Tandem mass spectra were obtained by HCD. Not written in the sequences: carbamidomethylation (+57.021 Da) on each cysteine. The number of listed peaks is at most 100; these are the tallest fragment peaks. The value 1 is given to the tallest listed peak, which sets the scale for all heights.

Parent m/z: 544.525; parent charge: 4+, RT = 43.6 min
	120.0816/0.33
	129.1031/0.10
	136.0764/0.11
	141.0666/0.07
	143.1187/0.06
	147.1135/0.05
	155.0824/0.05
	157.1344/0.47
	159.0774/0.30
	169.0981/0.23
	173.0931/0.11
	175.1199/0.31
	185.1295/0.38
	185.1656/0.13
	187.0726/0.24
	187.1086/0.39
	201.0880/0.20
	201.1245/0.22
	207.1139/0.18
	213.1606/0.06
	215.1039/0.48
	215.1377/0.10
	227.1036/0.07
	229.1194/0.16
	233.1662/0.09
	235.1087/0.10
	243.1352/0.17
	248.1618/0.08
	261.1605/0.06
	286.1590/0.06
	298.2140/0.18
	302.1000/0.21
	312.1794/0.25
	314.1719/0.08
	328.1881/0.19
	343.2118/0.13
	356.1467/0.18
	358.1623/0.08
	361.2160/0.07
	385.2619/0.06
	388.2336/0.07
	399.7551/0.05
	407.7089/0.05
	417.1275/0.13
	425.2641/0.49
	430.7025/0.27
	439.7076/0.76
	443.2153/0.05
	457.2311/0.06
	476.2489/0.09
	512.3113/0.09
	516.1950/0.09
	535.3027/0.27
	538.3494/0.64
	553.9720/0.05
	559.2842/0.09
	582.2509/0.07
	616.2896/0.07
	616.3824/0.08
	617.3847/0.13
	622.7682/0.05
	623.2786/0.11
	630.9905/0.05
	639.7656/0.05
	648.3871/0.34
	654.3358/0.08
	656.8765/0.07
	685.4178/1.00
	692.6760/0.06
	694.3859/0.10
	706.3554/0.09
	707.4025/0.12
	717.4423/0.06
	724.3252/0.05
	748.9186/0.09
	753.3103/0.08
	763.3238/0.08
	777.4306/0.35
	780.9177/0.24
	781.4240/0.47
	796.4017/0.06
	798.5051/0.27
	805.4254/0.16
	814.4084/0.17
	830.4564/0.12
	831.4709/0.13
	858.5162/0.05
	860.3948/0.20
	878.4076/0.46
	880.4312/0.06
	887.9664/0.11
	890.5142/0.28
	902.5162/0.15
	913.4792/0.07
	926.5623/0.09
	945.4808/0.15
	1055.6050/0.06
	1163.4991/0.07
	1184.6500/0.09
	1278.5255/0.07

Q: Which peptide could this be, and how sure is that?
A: {"VDADDVM[Oxidation]TKEEQIFLLHR": "confident"}

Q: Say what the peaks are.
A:
y1 175.1199
y2 312.1794
y3 425.2641
y4 538.3494
y5 685.4178
y5++ 343.2118
y6 798.5051
y6++ 399.7551
y7 926.5623
y8 1055.6050
y9 1184.6500
y10++ 656.8765
y11++ 707.4025
y12++ 780.9177
y13++ 830.4564
y13+++ 553.9720
y14++ 887.9664
y15++ 945.4808
y16+++ 654.3358
y17+++ 692.6760
b2 215.1039
b5 516.1950
y12-CH4SO++ 748.9186
y15-CH4SO++ 913.4792
a2 187.1086
int. DAD 302.1000
int. DADD 417.1275
immonium F 120.0816